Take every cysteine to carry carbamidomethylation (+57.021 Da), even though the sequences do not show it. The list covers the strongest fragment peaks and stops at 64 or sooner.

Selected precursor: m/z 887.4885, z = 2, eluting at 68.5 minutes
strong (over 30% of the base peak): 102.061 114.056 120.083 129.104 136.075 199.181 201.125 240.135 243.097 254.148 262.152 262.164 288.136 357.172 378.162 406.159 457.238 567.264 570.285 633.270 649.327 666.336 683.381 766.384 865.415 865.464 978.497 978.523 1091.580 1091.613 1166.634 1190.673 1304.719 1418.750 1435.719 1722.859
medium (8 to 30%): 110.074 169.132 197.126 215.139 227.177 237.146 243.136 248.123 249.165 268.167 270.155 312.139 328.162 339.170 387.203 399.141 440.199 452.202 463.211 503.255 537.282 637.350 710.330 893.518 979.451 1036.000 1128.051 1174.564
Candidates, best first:
  ILENNVLLVELFDSR - secure
Modified residues: none
Formula: C80H132N20O25
Precursor error: -2.7 ppm
Intensity explained: 26%
From protein: RING finger protein 17 (Rnf17, Q99MV7)
Measured neutral mass: 1772.962 Da
Ion assignments:
* 120.083 = imm F
* 199.181 = a2
* 227.177 = b2
* 262.152 = y2
* 328.162 = NNV internal
* 666.336 = b6-NH3
* 683.381 = b6
* 766.384 = y6
* 978.523 = y8
* 1091.613 = y9
* 1190.673 = y10
* 1304.719 = y11
* 1418.750 = y12

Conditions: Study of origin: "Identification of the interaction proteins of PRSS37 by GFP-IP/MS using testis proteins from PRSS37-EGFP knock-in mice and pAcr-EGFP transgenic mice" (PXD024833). Sample source (organism): Mus musculus. Conditions of this sample: material: testis; genotype: PRSS37-EGFP knock-in heterozygous; extract: anti-GFP immunoprecipitation. Enzyme: trypsin. Data were collected on TripleTOF 5600.